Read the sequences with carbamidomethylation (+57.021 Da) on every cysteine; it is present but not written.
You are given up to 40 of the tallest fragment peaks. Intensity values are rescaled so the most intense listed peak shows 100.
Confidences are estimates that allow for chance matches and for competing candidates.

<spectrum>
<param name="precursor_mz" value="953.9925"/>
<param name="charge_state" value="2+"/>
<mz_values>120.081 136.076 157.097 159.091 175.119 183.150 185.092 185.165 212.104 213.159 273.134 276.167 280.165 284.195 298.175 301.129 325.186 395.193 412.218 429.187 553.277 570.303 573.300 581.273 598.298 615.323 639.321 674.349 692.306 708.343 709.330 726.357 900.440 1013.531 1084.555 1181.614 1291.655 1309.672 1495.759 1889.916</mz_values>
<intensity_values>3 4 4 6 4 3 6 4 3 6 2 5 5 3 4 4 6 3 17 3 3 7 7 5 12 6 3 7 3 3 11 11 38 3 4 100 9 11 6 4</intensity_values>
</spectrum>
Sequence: SPLNWQPALPETPAETR (prob. 0.90)
Chemical formula: C85H131N23O27
Precursor mass error: +6.3 ppm
Bond coverage: 12 of 16
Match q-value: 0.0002
Protein: Signal peptidase complex subunit 1 (spcs1, Q499B2)
Protein positions: 73-89
Measured neutral mass: 1905.970 Da
Peak annotations: y11 1181.61, y8 900.44, b4 412.22, b5 598.30, y12 1309.67, b6-NH3 709.33, b6 726.36, y12-H2O 1291.66, a5 570.30, y5 573.30, y6 674.35, y13 1495.76, internal PLN 325.19, b2 185.09, W immonium 159.09, b5-NH3 581.27, y2 276.17, b3-H2O 280.17, b3 298.18, internal NW 301.13, y1 175.12, y10 1084.56, a2 157.10, internal NWQ 429.19, y9 1013.53, b4-NH3 395.19, b6-H2O 708.34, internal PLNWQ 639.32, internal NW-CO 273.13

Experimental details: The biological material was derived from Danio rerio. Proteolysis was carried out with trypsin. Recorded on Q Exactive. Multiply charged fragments may be listed at their singly charged m/z, since the data were charge-deconvoluted.